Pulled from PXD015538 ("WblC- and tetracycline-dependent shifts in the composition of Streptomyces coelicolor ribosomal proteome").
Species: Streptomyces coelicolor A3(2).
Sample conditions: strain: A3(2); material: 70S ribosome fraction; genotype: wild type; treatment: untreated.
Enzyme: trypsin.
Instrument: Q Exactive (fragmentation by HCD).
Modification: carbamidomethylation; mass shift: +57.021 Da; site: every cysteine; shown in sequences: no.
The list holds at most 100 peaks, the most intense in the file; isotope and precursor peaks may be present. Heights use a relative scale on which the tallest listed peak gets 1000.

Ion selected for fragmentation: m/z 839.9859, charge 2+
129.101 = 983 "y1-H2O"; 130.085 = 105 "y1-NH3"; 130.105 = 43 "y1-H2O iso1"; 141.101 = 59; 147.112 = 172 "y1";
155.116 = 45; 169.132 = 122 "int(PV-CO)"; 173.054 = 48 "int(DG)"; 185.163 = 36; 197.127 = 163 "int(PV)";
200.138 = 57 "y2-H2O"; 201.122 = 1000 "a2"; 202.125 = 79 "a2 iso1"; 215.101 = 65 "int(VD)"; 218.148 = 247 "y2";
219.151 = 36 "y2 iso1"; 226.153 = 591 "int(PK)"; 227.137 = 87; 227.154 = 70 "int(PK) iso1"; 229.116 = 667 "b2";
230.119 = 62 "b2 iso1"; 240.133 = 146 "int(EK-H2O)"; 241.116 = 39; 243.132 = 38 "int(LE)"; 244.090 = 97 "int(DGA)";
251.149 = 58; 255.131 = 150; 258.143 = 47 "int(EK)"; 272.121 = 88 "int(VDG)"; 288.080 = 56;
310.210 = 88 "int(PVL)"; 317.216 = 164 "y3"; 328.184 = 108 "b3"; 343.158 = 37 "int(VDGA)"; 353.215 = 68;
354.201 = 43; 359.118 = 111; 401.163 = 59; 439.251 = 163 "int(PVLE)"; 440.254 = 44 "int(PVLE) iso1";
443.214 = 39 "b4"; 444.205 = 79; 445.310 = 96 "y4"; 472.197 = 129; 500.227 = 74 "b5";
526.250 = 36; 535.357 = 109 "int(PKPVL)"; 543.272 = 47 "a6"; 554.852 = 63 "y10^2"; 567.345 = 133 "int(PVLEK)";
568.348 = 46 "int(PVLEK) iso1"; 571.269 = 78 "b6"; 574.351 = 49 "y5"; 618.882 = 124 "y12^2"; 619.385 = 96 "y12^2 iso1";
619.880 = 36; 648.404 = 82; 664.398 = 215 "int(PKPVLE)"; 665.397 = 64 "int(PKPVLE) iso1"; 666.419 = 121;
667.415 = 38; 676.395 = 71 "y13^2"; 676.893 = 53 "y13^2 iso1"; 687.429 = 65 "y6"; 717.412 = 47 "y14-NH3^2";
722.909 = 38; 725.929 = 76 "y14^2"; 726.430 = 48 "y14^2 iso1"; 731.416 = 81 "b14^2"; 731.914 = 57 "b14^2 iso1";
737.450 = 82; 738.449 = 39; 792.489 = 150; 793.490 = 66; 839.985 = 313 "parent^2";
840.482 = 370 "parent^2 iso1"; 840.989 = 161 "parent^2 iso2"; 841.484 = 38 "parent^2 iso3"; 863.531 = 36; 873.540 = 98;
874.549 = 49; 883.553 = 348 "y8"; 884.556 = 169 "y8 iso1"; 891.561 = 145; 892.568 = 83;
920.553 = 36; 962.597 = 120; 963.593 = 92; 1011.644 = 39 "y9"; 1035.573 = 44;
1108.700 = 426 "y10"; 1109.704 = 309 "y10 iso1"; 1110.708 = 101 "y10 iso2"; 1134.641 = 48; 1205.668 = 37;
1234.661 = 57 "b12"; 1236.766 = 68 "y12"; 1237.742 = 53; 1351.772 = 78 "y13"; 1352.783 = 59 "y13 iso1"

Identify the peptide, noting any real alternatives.
DLVDGAPKPVLEKVAK
P(correct): 99%

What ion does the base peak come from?
m/z 201.122 = a2; the first 2 residues (DL), charge 1+, minus CO.